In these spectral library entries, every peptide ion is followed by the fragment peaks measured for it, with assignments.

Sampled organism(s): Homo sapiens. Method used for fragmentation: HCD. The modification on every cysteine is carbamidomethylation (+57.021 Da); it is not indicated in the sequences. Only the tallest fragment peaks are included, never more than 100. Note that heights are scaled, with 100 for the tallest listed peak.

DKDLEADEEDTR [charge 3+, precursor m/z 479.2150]
<peaks>
(112.089, 1) immonium R-NH3
(115.089, 2)
(120.083, 2)
(123.077, 1)
(129.057, 3)
(129.067, 2)
(129.097, 1)
(129.104, 13)
(130.052, 4)
(131.120, 3)
(141.068, 2)
(158.095, 4) y1-NH3
(159.750, 2)
(168.027, 2)
(171.103, 2)
(175.122, 17) y1
(187.074, 12) int. AD
(199.074, 2) int. DT-H2O
(201.126, 4) int. DL-CO
(209.094, 3)
(213.089, 3)
(217.085, 10) int. DT
(225.125, 2)
(226.122, 5) b2-H2O
(229.120, 4) int. DL
(231.060, 2)
(231.161, 3)
(236.489, 2)
(241.087, 4)
(242.614, 2)
(244.133, 4) b2
(245.080, 15) int. DE
(270.112, 3)
(272.127, 2)
(276.170, 100) y2
(281.361, 2)
(284.862, 2)
(298.106, 3)
(299.065, 3)
(301.146, 3) b5²⁺
(302.957, 3)
(325.689, 3)
(327.131, 3)
(341.150, 9) b3-H2O
(355.074, 4)
(358.168, 4) int. DLE
(359.162, 16) b3
(385.215, 3)
(391.199, 32) y3
(407.221, 3)
(409.936, 3)
(470.192, 9)
(472.248, 21) b4
(502.234, 9) y4-H2O
(514.257, 3)
(520.242, 48) y4
(559.251, 3)
(573.298, 5) a5
(601.287, 18) b5
(631.281, 17) y5-H2O
(649.288, 36) y5
(653.891, 3)
(672.327, 11) b6
(680.904, 3)
(716.377, 30)
(764.311, 23) y6
(787.357, 10) b7
(817.328, 3)
(835.356, 10) y7
(1223.313, 3)
(1414.350, 3)
</peaks>
Confidence: 99%

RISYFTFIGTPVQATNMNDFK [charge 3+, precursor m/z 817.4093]
<peaks>
(169.133, 60)
(171.018, 5)
(171.112, 14)
(181.098, 6)
(183.149, 30)
(185.127, 8)
(185.165, 8)
(197.128, 28)
(198.085, 5)
(199.070, 5)
(200.139, 7)
(210.122, 7)
(211.143, 14)
(217.135, 7)
(218.054, 5)
(221.127, 8)
(228.133, 27)
(233.164, 7)
(238.118, 14)
(241.276, 6)
(242.149, 7)
(251.149, 11)
(294.150, 7)
(294.181, 34) y2
(299.171, 11) int. VQA
(325.186, 34) int. PVQ
(396.222, 7) int. PVQA
(427.638, 6)
(502.229, 7)
(523.248, 14) y4
(630.319, 82)
(667.363, 8) b5
(701.346, 16)
(750.391, 37) b6-H2O
(760.446, 9)
(768.403, 28) b6
(811.441, 53)
(848.429, 11)
(869.380, 37) y7
(887.480, 24) a7
(915.465, 100) b7
(935.459, 58)
(940.416, 37) y8
(1000.562, 15) a8
(1021.585, 11)
(1028.550, 14) b8
(1029.556, 33)
(1034.530, 14)
(1035.505, 9)
(1051.456, 27) y9-NH3
(1068.480, 27) y9
(1085.571, 13) b9
(1086.565, 14)
(1120.630, 10)
(1142.607, 13)
(1145.575, 9)
(1158.633, 41) a10
(1159.618, 29)
(1167.548, 11) y10
(1168.583, 10)
(1186.609, 44) b10
(1191.679, 31)
(1264.583, 45) y11
(1265.603, 31)
(1266.589, 10)
</peaks>
Confidence: 99%

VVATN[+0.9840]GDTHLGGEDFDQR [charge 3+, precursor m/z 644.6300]
<peaks>
(141.102, 4)
(157.097, 10)
(171.148, 59) a2
(173.091, 3)
(175.118, 6) y1
(185.091, 3)
(191.118, 4)
(199.143, 28) b2
(204.133, 3)
(226.117, 7)
(231.096, 4)
(238.127, 12)
(244.092, 8) int. GGE
(244.128, 3)
(245.076, 7)
(254.113, 7)
(272.123, 13)
(278.150, 3)
(298.101, 3)
(303.177, 45) y2
(303.211, 3)
(307.149, 3)
(315.165, 7)
(316.113, 3)
(325.158, 24)
(326.134, 3)
(328.150, 14)
(333.176, 13)
(339.202, 3)
(348.118, 19)
(357.175, 3) int. LGGE
(366.127, 7)
(367.197, 7)
(384.689, 3)
(385.203, 9)
(414.243, 3)
(418.241, 2)
(429.195, 3)
(460.920, 6)
(460.993, 9)
(465.197, 3)
(526.192, 3)
(543.280, 3) b6
(554.208, 4)
(565.272, 10) y4
(572.571, 3)
(585.281, 13)
(587.267, 9) y10²⁺
(603.629, 3)
(609.303, 22)
(626.327, 8)
(627.255, 3)
(637.791, 11) y11²⁺
(638.301, 3)
(638.609, 8)
(639.277, 3)
(640.830, 3)
(642.354, 3)
(655.307, 2)
(656.314, 3)
(681.290, 3)
(698.270, 6)
(711.341, 3)
(713.846, 3)
(721.848, 4)
(722.332, 10)
(723.812, 21) y13²⁺
(730.362, 3)
(730.853, 17)
(740.335, 11)
(741.348, 4) b8-H2O
(747.358, 10)
(751.356, 3)
(752.331, 3)
(772.820, 10) y14-NH3²⁺
(781.328, 21) y14²⁺
(789.298, 3)
(805.419, 3)
(811.358, 7)
(816.332, 3)
(820.398, 3)
(831.847, 26) y15²⁺
(838.830, 4)
(844.850, 26)
(858.353, 14) y16-H2O²⁺
(867.367, 59) y16²⁺
(868.898, 3)
(877.425, 7)
(879.362, 8)
(888.363, 100)
(916.405, 3)
(919.453, 11)
(923.381, 36) y8
(932.472, 3)
(933.441, 9)
(987.486, 9)
(1036.463, 23) y9
(1086.557, 6)
(1173.534, 7) y10
(1431.564, 4)
</peaks>
Confidence: 99%